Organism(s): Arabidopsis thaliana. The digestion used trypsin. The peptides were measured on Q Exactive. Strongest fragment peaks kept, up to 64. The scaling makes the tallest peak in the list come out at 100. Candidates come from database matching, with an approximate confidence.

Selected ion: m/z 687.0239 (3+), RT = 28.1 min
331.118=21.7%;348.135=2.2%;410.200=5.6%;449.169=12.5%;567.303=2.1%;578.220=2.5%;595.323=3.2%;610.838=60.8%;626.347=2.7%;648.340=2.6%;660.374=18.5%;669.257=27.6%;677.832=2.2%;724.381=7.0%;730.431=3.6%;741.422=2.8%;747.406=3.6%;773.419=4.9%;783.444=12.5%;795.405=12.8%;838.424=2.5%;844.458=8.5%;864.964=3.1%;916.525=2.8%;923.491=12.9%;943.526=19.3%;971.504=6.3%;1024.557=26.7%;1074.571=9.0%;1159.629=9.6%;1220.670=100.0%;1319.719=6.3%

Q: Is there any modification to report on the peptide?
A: No reportable modification.

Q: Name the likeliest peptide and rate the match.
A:
#1 TNDYFVVPVTKAEFAVMK (99%)

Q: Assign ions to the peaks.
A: y5 595.323, y11++ 610.838, internal-PVTKAE 626.347, y12++ 660.374, y6 724.381, y14++ 783.444, y7 795.405, y15++ 864.964, y8 923.491, y9 1024.557, y11 1220.670, y12 1319.719

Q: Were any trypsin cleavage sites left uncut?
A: Missed sites: 1, after K11.

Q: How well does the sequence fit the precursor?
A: With a calculated m/z of 687.0238, the error comes to +0.1 ppm.

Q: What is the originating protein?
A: Single-stranded DNA-binding protein WHY2, mitochondrial (WHY2, Q8VYF7), residues 176 to 193 (not unique: other genes encoding it, 2).

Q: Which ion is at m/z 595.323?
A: For m/z 595.323, the assignment is y5: the last 5 residues (FAVMK), charge 1+.